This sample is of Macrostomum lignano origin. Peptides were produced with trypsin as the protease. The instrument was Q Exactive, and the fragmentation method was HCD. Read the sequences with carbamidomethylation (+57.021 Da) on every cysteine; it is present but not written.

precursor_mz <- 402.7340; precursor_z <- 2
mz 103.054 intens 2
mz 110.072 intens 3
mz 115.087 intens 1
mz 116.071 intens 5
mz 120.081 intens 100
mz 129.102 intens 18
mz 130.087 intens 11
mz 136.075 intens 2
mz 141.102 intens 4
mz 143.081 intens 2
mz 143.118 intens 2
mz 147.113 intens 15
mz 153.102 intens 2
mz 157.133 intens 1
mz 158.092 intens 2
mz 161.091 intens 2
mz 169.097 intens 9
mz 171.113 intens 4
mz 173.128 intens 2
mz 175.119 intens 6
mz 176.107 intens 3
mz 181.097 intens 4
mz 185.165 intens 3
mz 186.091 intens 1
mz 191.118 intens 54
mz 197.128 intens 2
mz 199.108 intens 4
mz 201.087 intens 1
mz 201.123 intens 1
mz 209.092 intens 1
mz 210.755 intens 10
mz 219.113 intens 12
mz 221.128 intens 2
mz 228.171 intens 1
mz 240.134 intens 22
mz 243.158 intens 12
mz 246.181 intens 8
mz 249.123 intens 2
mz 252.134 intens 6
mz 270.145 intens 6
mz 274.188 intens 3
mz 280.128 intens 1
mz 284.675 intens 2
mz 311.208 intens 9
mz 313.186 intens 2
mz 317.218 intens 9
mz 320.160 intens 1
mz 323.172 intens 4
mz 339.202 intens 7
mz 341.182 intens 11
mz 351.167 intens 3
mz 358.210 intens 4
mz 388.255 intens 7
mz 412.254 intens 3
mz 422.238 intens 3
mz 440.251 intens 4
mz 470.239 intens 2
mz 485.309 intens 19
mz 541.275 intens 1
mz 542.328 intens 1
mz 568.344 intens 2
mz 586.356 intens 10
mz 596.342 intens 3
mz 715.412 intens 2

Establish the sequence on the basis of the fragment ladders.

Charge 2+ and m/z 402.7340 put the neutral mass of the precursor at 803.453 Da.

y series read C-terminus first; origin at water plus a proton (19.018):
y1 147.113: +128.095 = K
y2 246.181: +99.068 = V
y3 317.218: +71.037 = A
y4 388.255: +71.037 = A
y5 485.309: +97.054 = P
y6 586.356: +101.047 = T
Interval from the last y ion to the full peptide (MH+): 218.10 = a gap consistent with A + F

Here is the b series, read from the N-terminus and starting from a proton (1.007):
b2 219.113: +218.106 = a gap consistent with A + F
b3 320.160: +101.047 = T

These steps get as far as <218.106>TPAAVK, leaving the gaps open.

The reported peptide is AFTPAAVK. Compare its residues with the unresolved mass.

- AF: calculated 218.106, observed 218.106
Whole peptide: calculated 803.454 Da, measured 803.453.

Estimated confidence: 0.99
Assignments:
int(AA-CO): 115.087
imm(F): 120.081
y_1-H2O: 129.102
y_1-NH3: 130.087
int(PA-CO): 141.102
int(AA): 143.081
int(AV-CO): 143.118
y_1: 147.113
int(PA): 169.097
int(AV): 171.113
int(TP-H2O): 181.097
a_2: 191.118
int(TP): 199.108
b_2: 219.113
int(FT-CO): 221.128
y_2-H2O: 228.171
int(PAA): 240.134
y_5²⁺: 243.158
y_2: 246.181
int(FT): 249.123
int(TPA-H2O): 252.134
int(TPA): 270.145
y_6-H2O²⁺: 284.675
y_3: 317.218
b_3: 320.160
int(PAAV): 339.202
int(TPAA): 341.182
y_7-H2O²⁺: 358.210
y_4: 388.255
b_5-H2O: 470.239
y_5: 485.309
b_6-H2O: 541.275
y_6-H2O: 568.344
y_6: 586.356
y_7-H2O: 715.412